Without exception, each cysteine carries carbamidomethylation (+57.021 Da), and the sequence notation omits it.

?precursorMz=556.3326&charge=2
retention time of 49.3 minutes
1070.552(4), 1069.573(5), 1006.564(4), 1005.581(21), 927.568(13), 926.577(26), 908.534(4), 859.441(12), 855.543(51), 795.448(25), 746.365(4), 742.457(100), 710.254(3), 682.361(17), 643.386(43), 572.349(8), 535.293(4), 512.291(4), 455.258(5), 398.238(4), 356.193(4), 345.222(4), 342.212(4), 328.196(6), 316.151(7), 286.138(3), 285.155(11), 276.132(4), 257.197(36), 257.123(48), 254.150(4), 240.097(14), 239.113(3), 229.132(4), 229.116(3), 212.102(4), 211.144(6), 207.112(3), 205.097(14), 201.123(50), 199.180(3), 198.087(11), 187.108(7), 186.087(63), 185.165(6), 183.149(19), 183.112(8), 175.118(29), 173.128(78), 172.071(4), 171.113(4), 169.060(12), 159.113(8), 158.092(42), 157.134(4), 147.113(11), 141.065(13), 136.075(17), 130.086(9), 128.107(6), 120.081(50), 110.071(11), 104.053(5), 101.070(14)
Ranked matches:
#1 NAAIVANIGIR | 0.99
Matched intensity: 47%; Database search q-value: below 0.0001
What each peak is: y1+ = 175.12, y3+ = 345.22, y5+ = 572.35, y6+ = 643.39, y7+ = 742.46, y8+ = 855.54, y9+ = 926.58, b2+ = 186.09, b3+ = 257.12, y3-NH3+ = 328.20, b2-NH3+ = 169.06, b3-H2O+ = 239.11, b3-NH3+ = 240.10, a2+ = 158.09, a3+ = 229.13, internal VA = 171.11, internal VAN = 285.16, internal ANIG = 356.19, internal IVAN = 398.24
Likely co-fragmented peptide: TVDIGNPILSM[Oxidation]HSIR, 3+, precursor 556.96. Ions: b2+ = 201.12, b3+ = 316.15, y4+ = 512.29, y7+ = 859.44, y9+ = 1069.57

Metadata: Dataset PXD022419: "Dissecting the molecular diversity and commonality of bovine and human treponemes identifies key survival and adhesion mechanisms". Sample conditions: material: cell pellet. Enzyme: trypsin. Spectra from Q Exactive.